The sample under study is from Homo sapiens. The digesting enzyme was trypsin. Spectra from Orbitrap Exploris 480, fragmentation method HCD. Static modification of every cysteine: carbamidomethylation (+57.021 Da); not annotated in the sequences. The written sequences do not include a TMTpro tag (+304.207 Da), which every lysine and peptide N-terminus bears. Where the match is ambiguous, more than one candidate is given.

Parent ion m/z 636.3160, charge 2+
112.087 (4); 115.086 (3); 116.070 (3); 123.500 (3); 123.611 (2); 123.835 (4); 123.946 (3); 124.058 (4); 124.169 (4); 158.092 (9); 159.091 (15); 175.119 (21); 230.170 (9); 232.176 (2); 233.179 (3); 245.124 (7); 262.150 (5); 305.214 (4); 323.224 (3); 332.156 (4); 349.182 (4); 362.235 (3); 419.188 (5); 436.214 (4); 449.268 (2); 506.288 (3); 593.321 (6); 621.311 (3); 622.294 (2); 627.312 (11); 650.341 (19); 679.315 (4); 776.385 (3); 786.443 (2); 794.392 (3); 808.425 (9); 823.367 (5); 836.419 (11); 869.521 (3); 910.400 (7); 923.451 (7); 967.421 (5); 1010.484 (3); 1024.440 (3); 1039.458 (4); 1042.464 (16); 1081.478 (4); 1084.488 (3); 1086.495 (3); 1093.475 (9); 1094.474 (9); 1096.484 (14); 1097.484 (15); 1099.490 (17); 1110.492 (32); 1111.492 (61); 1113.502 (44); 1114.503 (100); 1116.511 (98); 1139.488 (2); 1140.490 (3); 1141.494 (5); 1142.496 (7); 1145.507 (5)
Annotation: y1 +R at 175.119; y2 +S at 262.150; y3 +S at 349.182; y4 +S at 436.214; y5 +W at 622.294; y6 +G at 679.315; y8 +GS at 823.367; y9 +S at 910.400; b1 +G at 362.235; b2 +S at 449.268; b3 +G at 506.288; b4 +S at 593.321; b5 +G at 650.341; b6 +W at 836.419; b7 +S at 923.451; b8 +S at 1010.484; y1-17 at 158.092; y2-17 at 245.124; y3-17 at 332.156; y4-17 at 419.188; a6 at 808.425; parent-18^2+ at 627.312; R-17 immonium at 112.087; W immonium at 159.091; tag ion at 305.214
Best match: GSGSGWSSSR
Estimated confidence: 0.99
PTMs: only the fixed ones
Formula: C46[13C]7H83N15[15N]2O19
Theoretical neutral mass: 1270.6227 Da
Explained intensity: 25%
Protein's organism: Homo sapiens
Specificity: one end was not made by the enzyme